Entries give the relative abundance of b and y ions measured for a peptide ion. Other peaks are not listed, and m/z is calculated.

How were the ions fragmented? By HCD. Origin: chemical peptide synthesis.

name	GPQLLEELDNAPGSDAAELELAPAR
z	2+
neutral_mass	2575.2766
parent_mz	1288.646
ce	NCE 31
Product m/z	relative abundance	annotation
155.081	3	b2
175.119	10	y1
283.140	3	b3
343.209	58	y3
396.224	15	b4
414.246	29	y4
509.308	17	b5
527.330	19	y5
638.351	12	b6
656.373	12	y6
767.393	11	b7
769.457	10	y7
880.477	8	b8
898.499	7	y8
969.536	6	y9
995.504	6	b9
1040.573	16	y10
1109.547	3	b10
1155.600	5	y11
1180.584	15	b11
1242.632	5	y12
1299.654	6	y13
1396.707	100	y14
1467.744	16	y15
1581.787	12	y16
1696.814	12	y17
1809.898	4	y18
END

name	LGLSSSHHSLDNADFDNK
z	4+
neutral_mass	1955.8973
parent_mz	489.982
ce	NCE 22
Product m/z	relative abundance	annotation
171.113	12	b2
261.156	17	y2
262.129	12	y4^2
284.197	13	b3
319.643	6	y5^2
355.161	5	y6^2
376.183	20	y3
378.856	8	b11^3
416.870	24	b12^3
478.892	30	b14^3
510.267	7	b10^2
523.251	60	y4
567.781	27	b11^2
615.278	12	y17^3
624.802	100	b12^2
638.278	67	y5
638.284	67	y11^2
660.321	34	b13^2
709.315	19	y6
717.834	22	b14^2
END

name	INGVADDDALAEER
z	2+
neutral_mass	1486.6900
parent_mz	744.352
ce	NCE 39
Product m/z	relative abundance	annotation
175.119	59	y1
228.134	57	b2
285.156	100	b3
304.162	60	y2
384.224	1	b4
433.204	14	y3
504.241	29	y4
617.325	17	y5
688.362	90	y6
803.389	45	y7
918.416	41	y8
1033.443	36	y9
1104.480	86	y10
1203.549	7	y11
1260.570	20	y12
1374.613	4	y13
END

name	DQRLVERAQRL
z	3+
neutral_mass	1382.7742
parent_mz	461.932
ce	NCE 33
Product m/z	relative abundance	annotation
132.102	24	y1
200.601	2	b3^2
244.093	17	b2
244.153	2	y4^2
257.143	6	b4^2
288.203	6	y2
306.677	2	b5^2
322.204	55	y5^2
371.198	4	b6^2
386.725	30	y6^2
400.194	21	b3
416.262	18	y3
436.259	82	y7^2
449.249	20	b7^2
487.299	48	y4
492.801	100	y8^2
513.278	31	b4
548.797	25	b9^2
612.346	18	b5
741.389	11	b6
END

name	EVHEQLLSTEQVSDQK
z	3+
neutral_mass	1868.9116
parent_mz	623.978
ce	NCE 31
Product m/z	relative abundance	annotation
147.113	12	y1
275.171	34	y2
312.143	3	b5^2
366.177	12	b3
368.685	7	b6^2
390.198	17	y3
425.227	10	b7^2
467.727	3	y8^2
477.230	77	y4
495.220	14	b4
576.299	54	y5
623.278	46	b5
704.357	46	y6
736.362	100	b6
833.400	30	y7
849.446	40	b7
934.448	22	y8
936.479	15	b8
1021.480	50	y9
1166.569	3	b10
1294.627	3	b11
END

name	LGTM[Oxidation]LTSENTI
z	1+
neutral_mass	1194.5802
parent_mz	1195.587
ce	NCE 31
Product m/z	relative abundance	annotation
272.160	19	b3
419.196	100	b4
532.280	42	b5
633.328	45	b6
664.315	18	y6
720.360	14	b7
777.399	9	y7
849.402	18	b8
963.445	19	b9
1064.493	12	b10
END

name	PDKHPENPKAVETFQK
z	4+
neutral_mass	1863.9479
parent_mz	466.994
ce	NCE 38
Product m/z	relative abundance	annotation
147.113	100	y1
213.087	72	b2
239.624	5	b4^2
275.171	65	y2
341.182	72	b3
348.514	5	b9^3
352.672	17	b6^2
372.193	17	b10^3
405.216	14	b11^3
409.693	72	b7^2
422.240	65	y3
458.220	35	b8^2
463.245	10	y12^3
478.241	42	b4
522.267	36	b9^2
523.287	84	y4
524.295	41	y9^2
557.786	26	b10^2
581.317	8	y10^2
652.330	95	y5
671.841	7	b12^2
694.364	26	y12^2
704.336	22	b6
722.365	14	b13^2
751.398	37	y6
818.379	40	b7
822.436	59	y7
1047.583	8	y9
END

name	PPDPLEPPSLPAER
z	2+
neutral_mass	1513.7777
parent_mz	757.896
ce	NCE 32
Product m/z	relative abundance	annotation
175.119	7	y1
195.113	2	b2
310.140	37	b3
385.214	1	y7^2
407.193	2	b4
433.740	10	y8^2
472.251	6	y4
520.277	6	b5
585.336	1	y5
603.330	5	y11^2
649.319	31	b6
672.367	1	y6
709.370	4	y13^2
769.420	8	y7
866.473	100	y8
995.516	10	y9
1043.541	3	b10
1108.600	2	y10
1205.652	32	y11
1320.679	4	y12
1340.673	1	b13
1417.732	3	y13
END